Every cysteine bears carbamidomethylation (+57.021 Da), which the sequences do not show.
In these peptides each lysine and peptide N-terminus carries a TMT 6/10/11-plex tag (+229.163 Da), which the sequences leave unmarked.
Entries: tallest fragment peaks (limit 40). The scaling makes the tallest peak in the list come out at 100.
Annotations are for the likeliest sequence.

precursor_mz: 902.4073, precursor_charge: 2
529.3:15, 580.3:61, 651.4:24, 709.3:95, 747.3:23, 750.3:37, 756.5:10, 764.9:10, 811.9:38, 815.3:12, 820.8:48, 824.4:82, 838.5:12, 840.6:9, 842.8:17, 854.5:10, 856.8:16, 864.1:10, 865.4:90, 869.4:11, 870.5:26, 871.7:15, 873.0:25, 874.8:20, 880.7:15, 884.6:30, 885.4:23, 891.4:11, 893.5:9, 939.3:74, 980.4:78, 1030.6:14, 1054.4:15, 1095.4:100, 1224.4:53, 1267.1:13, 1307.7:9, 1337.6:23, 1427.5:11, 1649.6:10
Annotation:
580.3	y4
709.3	y5 +E
824.4	y6 +D
939.3	y7 +D
1054.4	y8 +D
1427.5	y11 +CNV
651.4	b3 +FCN
750.3	b4 +V
865.4	b5 +D
980.4	b6 +D
1095.4	b7 +D
1224.4	b8 +E
1337.6	b9 +L
747.3	b10++ +R
811.9	b11++ +E
893.5	p-H2O++
Candidate: FCNVDDDELREY (99%)
Mods: only the fixed ones; Monoisotopic mass: 1802.7984 Da; Mass error: +0.9 ppm; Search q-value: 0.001; Protein: Cullin-associated NEDD8-dissociated protein 1 (CAND1, Q86VP6); Location: 263-274; Species: Homo sapiens; Specificity: one end was not made by the enzyme; Residues whose order the peaks leave open: C2-N3

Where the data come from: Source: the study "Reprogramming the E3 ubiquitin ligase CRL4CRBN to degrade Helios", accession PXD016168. The sample comes from Homo sapiens. Experimental condition: run type: fraction series; strain: Jurkat; material: cells; health: T-cell acute lymphoblastic leukemia cell line; time: 4 hours; tmt channels: vehicle (DMSO) x3, ALV1 1 µM, ALV2 1 µM; fraction: 2. The protein sample was treated with trypsin for digestion. MS/MS on Orbitrap Fusion Lumos, fragmentation by CID. MS2 resolution: low (0.5 m/z tolerance).